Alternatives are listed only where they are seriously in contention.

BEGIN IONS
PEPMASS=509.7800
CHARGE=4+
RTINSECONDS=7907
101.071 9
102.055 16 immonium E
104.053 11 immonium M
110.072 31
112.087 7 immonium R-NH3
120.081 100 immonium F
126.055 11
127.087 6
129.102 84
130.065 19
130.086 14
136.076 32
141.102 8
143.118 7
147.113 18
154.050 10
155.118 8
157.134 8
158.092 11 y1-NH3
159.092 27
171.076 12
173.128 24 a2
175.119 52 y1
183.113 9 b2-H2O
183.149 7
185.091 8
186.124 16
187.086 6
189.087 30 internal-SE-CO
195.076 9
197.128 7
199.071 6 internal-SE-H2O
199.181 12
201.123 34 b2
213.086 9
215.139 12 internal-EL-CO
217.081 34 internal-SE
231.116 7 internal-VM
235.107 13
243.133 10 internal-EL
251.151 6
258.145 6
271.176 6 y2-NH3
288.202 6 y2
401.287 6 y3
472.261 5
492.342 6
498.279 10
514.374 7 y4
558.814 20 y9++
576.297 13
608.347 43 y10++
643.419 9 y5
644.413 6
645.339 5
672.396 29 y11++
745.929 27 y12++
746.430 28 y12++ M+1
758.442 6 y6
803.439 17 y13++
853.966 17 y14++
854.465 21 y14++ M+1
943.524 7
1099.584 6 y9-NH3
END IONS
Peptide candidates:
* LSETDFKVMARDELILR | 90%
Mods: none
Theoretical neutral mass: 2035.0772 Da
Species: Homo sapiens
Residues the ladder does not order: L1-S2, M9-R11

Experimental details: Organism(s): Homo sapiens. Sample details: material: peripheral blood mononuclear cells; treatment: untreated control; extract: nuclear proteins; method: Q Exactive LC-MS/MS. Digestion of the proteins employed trypsin. Fragmented using HCD.